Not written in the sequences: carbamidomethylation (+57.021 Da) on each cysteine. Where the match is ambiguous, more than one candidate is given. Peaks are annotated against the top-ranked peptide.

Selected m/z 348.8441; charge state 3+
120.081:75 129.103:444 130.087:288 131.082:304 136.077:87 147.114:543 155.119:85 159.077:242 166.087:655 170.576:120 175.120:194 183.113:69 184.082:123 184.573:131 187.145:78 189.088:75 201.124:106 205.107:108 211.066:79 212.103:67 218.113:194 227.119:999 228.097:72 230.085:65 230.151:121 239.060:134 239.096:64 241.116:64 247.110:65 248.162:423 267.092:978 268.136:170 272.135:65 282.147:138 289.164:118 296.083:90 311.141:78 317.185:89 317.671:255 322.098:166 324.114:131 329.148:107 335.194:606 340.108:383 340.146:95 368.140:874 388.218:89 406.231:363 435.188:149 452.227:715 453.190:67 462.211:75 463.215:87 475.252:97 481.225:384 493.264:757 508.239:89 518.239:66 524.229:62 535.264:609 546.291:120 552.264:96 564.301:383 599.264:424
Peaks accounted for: y1+ at 147.11; y2+ at 248.16; y3+ at 335.19; y4+ at 406.23; y5+ at 493.26; y6+ at 564.30; b3+ at 368.14; b3++ at 184.57; b4+ at 481.23; b4++ at 241.12; b5+ at 552.26; y1-H2O+ at 129.10; y1-NH3+ at 130.09; y2-H2O+ at 230.15; y3-H2O+ at 317.19; y4-H2O+ at 388.22; y5-H2O+ at 475.25; y6-H2O+ at 546.29; b2-H2O+ at 267.09; b4-H2O+ at 463.22; a3+ at 340.15; internal AS-CO at 131.08; internal AS at 159.08; internal ST at 189.09
Candidates: {"M[+15.9949]HT[-18.0106]LASASTK": 0.60, "other": 0.40}
Neutral mass: 1043.510 Da

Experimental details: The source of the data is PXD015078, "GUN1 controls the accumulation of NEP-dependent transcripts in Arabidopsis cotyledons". Species of origin: Arabidopsis thaliana. Sample conditions: strain: Col-0; genotype: wild type; material: seedlings (cotyledons); treatment: none (no lincomycin); time: 6 days after sowing; extract: soluble protein fraction. Proteolysis: trypsin. Instrument used: Q Exactive.